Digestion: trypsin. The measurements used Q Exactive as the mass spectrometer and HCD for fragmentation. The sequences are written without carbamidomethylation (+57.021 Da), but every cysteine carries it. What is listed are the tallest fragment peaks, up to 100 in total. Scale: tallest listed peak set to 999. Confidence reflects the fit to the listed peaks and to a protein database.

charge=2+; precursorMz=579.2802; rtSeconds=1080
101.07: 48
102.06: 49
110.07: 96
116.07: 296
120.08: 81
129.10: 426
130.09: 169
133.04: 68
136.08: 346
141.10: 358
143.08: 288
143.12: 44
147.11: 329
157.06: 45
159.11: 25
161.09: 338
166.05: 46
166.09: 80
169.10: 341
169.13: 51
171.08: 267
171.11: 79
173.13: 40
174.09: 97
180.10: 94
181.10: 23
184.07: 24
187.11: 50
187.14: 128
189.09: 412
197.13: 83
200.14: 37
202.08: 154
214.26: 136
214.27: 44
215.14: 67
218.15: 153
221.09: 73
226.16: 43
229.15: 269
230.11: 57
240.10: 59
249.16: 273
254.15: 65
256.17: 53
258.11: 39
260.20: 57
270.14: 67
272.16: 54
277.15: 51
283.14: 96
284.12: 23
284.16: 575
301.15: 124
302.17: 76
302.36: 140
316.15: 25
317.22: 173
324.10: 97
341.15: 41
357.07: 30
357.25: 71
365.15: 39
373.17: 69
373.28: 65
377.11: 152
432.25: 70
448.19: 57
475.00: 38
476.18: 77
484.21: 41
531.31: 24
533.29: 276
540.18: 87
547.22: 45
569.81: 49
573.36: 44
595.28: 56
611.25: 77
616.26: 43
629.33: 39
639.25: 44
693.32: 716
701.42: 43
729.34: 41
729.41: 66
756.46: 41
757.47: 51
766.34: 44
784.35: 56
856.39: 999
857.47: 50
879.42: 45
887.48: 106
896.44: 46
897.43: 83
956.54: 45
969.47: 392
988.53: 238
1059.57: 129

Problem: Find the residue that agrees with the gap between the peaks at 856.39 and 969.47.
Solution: Here the gap is 113.08, a match for leucine or isoleucine (L/I) with its residue mass of 113.08.

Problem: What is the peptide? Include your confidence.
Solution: STLYCTDVAK
Estimated probability: 0.99

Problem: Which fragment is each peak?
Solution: {"y7": 856.39, "y6": 693.32, "b3-18": 284.16, "y1-18": 129.10, "b2": 189.09, "y8": 969.47, "immonium Y": 136.08, "a2": 161.09, "y1": 147.11, "y5": 533.29, "int LY-28": 249.16, "b2-18": 171.08, "y3": 317.22, "y1-17": 130.09, "y2": 218.15, "int CTD": 377.11, "int TL-28": 187.14, "int YC": 324.10, "int YCTD": 540.18, "int TL-18": 197.13, "int VA": 171.11, "int CTDV": 476.18, "b3": 302.17, "y4": 432.25, "immonium C(cam)": 133.04, "int TL": 215.14, "int LY": 277.15, "int VA-28": 143.12, "y2-18": 200.14, "int TDV": 316.15}

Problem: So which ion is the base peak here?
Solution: What appears at m/z 856.39 is y7, namely the last 7 residues (YCTDVAK), charge 1+.

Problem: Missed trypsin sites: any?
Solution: No missed cleavages.

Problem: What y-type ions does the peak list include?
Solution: y1, y2, y3, y4, y5, y6, y7 and y8.

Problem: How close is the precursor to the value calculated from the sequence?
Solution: +2.1 ppm, based on a calculated m/z of 579.2790.